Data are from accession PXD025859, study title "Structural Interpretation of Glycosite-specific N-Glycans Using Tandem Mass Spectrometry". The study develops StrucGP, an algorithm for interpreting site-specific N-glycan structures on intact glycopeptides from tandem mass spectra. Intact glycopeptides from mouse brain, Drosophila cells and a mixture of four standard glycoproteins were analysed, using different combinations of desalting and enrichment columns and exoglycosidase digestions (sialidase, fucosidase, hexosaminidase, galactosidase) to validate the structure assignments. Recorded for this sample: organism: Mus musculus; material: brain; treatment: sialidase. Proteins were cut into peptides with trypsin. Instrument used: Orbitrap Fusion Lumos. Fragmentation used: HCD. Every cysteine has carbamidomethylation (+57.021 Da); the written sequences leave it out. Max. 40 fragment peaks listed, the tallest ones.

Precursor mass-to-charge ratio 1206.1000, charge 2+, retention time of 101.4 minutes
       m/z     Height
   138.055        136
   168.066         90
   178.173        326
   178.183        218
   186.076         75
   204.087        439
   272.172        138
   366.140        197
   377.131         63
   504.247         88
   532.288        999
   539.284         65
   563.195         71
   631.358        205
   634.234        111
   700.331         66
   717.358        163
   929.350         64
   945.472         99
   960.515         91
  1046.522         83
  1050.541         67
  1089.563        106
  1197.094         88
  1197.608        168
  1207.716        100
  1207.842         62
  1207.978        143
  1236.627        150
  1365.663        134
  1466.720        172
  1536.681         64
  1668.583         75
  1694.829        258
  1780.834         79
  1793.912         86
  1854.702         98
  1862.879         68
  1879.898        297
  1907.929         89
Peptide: FDGALNVDLTEFQ[+0.9840]TN[+0.9840]LVPYPR
Probability: 0.99
Could also be: none found
PTMs: deamidation on Q13 and deamidation on N15; Formula: C110H163N25O36; Precursor error: +6.7 ppm; Cleavages seen: 11 of 20; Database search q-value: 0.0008; Observed mass: 2410.185 Da
Peak annotations:
ion	m/z
y4	532.29
b17	1879.90
y14	1694.83
y5	631.36
y12	1466.72
b7	717.36
y10	1236.63
y2	272.17
y11	1365.66
y9	1089.56
b9	945.47
y8	960.52
y16	1907.93
b5	504.25
precursor-H2O++	1197.09
y15	1793.91
b10	1046.52
b16	1780.83
b17-NH3	1862.88
b7-NH3	700.33